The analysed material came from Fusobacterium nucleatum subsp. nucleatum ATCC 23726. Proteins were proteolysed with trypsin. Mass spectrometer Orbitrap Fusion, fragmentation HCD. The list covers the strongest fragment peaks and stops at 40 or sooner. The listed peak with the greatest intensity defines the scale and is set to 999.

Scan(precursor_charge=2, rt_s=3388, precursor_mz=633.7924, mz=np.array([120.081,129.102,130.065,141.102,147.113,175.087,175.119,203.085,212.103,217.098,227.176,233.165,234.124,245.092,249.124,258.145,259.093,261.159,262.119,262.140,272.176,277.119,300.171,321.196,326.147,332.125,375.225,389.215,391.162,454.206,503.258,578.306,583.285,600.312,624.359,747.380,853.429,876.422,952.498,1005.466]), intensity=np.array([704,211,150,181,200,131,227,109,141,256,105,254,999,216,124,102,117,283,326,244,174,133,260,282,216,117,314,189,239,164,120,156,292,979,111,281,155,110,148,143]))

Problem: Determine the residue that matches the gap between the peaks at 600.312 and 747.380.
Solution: Observed 147.068, residue mass 147.068, matched to phenylalanine (F).

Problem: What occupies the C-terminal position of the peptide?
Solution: Lysine, symbol K.

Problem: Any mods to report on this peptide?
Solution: No, none.

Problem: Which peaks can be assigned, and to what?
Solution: 234.124 (a2+) | 600.312 (y5+) | 120.081 (immonium F) | 262.119 (b2+) | 583.285 (y5-NH3+) | 747.380 (y6+) | 391.162 (b3+) | 245.092 (b2-NH3+) | 326.147 (int PNN) | 129.102 (y1-H2O+) | 147.113 (y1+) | 389.215 (y3+) | 454.206 (int PNNQ) | 1005.466 (y8+) | 212.103 (int PN) | 277.119 (int FE) | 249.124 (int FE-CO) | 503.258 (y4+) | 259.093 (int EE) | 876.422 (y7+) | 258.145 (y2-NH3+)

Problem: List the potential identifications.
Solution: NFEEFPNNQK
Confidence: 99%
Runners-up: none

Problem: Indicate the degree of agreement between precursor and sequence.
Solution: Error in ppm: +2.0 (calculated m/z 633.7911).